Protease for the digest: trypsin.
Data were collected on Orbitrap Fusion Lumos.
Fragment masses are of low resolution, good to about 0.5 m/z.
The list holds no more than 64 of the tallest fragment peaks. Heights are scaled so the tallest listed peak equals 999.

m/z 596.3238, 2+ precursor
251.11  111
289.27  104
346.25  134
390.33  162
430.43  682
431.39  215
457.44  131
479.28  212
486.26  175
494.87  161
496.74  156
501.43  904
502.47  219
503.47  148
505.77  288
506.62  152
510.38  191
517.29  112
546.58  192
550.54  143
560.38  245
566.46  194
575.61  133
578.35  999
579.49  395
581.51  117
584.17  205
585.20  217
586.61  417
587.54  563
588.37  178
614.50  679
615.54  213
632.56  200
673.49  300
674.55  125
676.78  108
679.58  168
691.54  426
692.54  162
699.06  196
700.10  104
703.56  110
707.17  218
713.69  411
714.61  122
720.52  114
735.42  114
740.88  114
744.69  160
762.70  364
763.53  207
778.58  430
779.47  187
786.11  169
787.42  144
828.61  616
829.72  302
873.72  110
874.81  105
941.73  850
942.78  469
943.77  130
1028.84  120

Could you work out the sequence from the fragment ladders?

The precursor at m/z 596.3238 with charge 2+ has a neutral mass of 1190.633 Da.

y ladder as read from the C-terminus, with water plus a proton (19.018) as the base:
y ion 430.43: +411.41 = residues left unassigned
y ion 501.43: +71.00 = A
y ion 614.50: +113.07 = L/I
y ion 713.69: +99.19 = V
y ion 828.61: +114.92 = D
y ion 941.73: +113.12 = L/I
y ion 1028.84: +87.11 = S
Last y ion to MH+: 162.80 = Y

The b series is read from the N-terminus and starts from a proton (1.007):
b2 251.11: +250.10 = a gap (could be C + F, or C + M(+15.99), or H + L/I, or S + Y, in either order)
b4 479.28: +228.17 = a gap (could be D + L/I, or E + V, or M + P, or N + N, in either order)
b5 578.35: +99.07 = V
b6 691.54: +113.19 = L/I

From these steps alone: YSLDVLA<gap 411.41>. L stands for leucine or isoleucine, which have the same mass.

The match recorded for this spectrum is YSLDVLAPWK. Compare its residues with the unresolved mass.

411.41 = PWK (calculated 411.227)
The peptide's calculated mass is 1190.634 Da.

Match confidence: 99%
Identified fragments: 430.43 y(3), 501.43 y(4), 614.50 y(5), 713.69 y(6), 828.61 y(7), 941.73 y(8), 1028.84 y(9), 251.11 b(2), 479.28 b(4), 578.35 b(5), 691.54 b(6), 346.25 b(3)-H2O, 560.38 b(5)-H2O, 673.49 b(6)-H2O, 587.54 p-H2O²⁺, 431.39 y(3) M+1, 502.47 y(4) M+1, 579.49 b(5) M+1, 615.54 y(5) M+1, 674.55 b(6)-H2O M+1, 692.54 b(6) M+1, 714.61 y(6) M+1, 829.72 y(7) M+1, 942.78 y(8) M+1